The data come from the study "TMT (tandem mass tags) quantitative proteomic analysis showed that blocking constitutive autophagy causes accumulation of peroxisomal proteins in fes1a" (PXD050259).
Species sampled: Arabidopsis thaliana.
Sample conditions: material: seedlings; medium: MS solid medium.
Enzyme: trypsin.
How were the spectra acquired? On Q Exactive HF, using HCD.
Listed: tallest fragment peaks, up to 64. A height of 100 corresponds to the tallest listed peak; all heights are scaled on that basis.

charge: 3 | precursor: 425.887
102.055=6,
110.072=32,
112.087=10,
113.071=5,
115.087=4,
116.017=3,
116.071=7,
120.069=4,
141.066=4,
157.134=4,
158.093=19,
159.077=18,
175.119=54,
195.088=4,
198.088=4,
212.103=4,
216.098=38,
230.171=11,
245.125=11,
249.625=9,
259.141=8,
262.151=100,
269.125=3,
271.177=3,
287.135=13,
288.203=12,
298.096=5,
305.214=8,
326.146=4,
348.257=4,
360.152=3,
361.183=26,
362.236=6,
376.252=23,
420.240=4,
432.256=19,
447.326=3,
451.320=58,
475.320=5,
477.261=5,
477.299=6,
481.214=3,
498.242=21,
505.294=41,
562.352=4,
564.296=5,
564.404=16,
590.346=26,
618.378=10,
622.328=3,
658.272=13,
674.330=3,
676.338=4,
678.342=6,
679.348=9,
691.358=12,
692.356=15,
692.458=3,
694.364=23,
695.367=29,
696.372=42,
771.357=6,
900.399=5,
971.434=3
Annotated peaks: 175.119 y1 +R, 361.183 y3 +GE, 498.242 y4 +H, 249.625 y4++, 658.272 y5 +C(+57.02), 771.357 y6 +L, 900.399 y7 +E, 376.252 b1 +(+304.21)-A, 505.294 b2 +E, 618.378 b3 +L, 158.093 y1-NH3, 287.135 y2-NH3, 481.214 y4-NH3, 348.257 a1, 477.299 a2, 102.055 immonium E, 110.072 immonium H, 112.087 immonium R-NH3, 305.214 tag ion
Possible sequences: {"(+304.21)-AELC(+57.02)HGER": "99%"}
Chemical formula: C46[13C]7H87N15[15N]2O17S | Monoisotopic mass: 1274.6362 Da | Matched intensity: 36% | Stretches of unproven order: G6-E7